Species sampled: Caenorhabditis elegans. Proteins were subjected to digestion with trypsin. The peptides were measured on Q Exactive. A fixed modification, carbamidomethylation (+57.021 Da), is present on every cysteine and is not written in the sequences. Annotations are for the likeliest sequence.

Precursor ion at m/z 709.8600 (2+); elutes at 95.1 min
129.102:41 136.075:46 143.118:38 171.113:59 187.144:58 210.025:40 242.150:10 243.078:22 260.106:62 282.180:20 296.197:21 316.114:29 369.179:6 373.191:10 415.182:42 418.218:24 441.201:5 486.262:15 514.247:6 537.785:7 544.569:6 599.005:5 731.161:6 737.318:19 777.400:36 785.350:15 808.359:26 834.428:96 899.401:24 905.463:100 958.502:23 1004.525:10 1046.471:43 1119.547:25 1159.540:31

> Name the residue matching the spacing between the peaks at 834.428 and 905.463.
Gap 71.035: alanine (A), residue mass 71.037.

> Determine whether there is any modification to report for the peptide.
Nope.

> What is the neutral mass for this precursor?
Neutral mass = 2 × (m/z − 1.00728) = 1417.705 Da.

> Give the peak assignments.
y3+ = 418.218 | y6+ = 777.400 | y7+ = 834.428 | y8+ = 905.463 | y9+ = 1004.525 | y10+ = 1119.547 | b2+ = 171.113 | b4+ = 415.182 | b5+ = 514.247 | a2+ = 143.118 | AED internal = 316.114 | Imm-Y = 136.075

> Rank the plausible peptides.
VAEDVAGPYVWGR
Chance of being right: 0.99

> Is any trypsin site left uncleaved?
Count: 0.